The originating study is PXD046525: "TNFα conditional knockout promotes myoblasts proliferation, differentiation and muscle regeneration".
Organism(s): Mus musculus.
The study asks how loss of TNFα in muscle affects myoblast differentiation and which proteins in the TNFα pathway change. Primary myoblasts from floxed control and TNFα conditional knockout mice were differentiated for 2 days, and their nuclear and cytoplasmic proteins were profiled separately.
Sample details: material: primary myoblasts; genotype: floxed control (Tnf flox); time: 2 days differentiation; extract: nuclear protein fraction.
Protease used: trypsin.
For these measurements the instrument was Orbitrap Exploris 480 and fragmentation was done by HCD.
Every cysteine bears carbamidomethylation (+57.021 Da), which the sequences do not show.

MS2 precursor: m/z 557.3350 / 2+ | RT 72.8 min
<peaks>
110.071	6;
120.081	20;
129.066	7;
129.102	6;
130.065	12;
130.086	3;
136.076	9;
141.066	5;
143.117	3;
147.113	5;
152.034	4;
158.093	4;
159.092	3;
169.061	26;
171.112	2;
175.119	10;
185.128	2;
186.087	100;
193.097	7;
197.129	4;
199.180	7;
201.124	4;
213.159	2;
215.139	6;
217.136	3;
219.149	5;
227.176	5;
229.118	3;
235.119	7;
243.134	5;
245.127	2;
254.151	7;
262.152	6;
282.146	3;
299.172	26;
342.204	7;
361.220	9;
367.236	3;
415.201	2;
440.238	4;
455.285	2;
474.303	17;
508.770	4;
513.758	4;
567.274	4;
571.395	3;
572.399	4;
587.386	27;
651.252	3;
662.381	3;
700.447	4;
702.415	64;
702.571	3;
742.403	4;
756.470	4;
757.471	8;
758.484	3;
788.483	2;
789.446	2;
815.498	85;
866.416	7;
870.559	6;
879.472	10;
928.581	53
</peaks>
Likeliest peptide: GQILDILVSR
Confidence: 0.99
PTMs: none
Molecular formula: C49H88N14O15
Precursor mass error: +0.1 ppm
Explained intensity: 68%
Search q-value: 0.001
Source protein: U1 small nuclear ribonucleoprotein A (Snrpa, Q62189)
Precursor neutral mass: 1112.655 Da
Specificity: one end was not made by the enzyme
Ion assignments:
  158.093 a2
  169.061 b2-NH3
  175.119 y1
  186.087 b2
  199.180 int. IL-CO
  201.124 int. LD-CO
  213.159 int. LV
  227.176 int. IL
  229.118 int. LD
  245.127 y2-NH3
  262.152 y2
  282.146 b3-NH3
  299.172 b3
  342.204 int. ILD
  361.220 y3
  455.285 int. ILDI
  474.303 y4
  587.386 y5
  702.415 y6
  815.498 y7
  928.581 y8